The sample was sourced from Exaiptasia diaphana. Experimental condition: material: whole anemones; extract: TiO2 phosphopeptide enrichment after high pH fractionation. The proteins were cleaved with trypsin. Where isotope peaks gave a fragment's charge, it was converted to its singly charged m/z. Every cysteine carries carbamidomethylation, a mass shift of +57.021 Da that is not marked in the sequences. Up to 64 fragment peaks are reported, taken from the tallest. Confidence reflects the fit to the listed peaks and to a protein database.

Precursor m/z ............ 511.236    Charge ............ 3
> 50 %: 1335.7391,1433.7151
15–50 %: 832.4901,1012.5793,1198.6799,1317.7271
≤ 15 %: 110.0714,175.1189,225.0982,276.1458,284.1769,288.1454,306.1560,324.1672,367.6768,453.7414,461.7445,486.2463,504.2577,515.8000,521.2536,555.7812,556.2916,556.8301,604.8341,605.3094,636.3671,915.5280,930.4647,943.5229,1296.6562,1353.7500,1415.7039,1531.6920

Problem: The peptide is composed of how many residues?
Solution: A total of 12 residues.

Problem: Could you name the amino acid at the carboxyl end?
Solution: Residue: arginine (R).

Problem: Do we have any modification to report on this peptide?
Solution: Yes, it is modified: phosphorylation on T5 and phosphorylation on S8.

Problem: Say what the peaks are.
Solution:
175.1189	y1 +R
284.1769	y4(2+) +VHR
367.6768	y5(2+) +S[Phospho]
930.4647	y7 +PV
225.0982	b2 +HS
324.1672	b3 +V
636.3671	y5-H3PO4
832.4901	y7-H3PO4
555.7812	y9-H3PO4(2+)
1296.6562	y11-H3PO4
306.1560	b3-H2O
504.2577	b5-H3PO4
1531.6920	p
110.0714	imm. H

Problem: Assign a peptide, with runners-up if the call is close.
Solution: HSVPT[Phospho]PVS[Phospho]VHRR
Confidence in the match: 0.99
Alternative assignments: none

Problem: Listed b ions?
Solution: b2 and b3.

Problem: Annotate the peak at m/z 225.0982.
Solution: m/z 225.0982: b2, the first 2 residues (HS), charge 1+.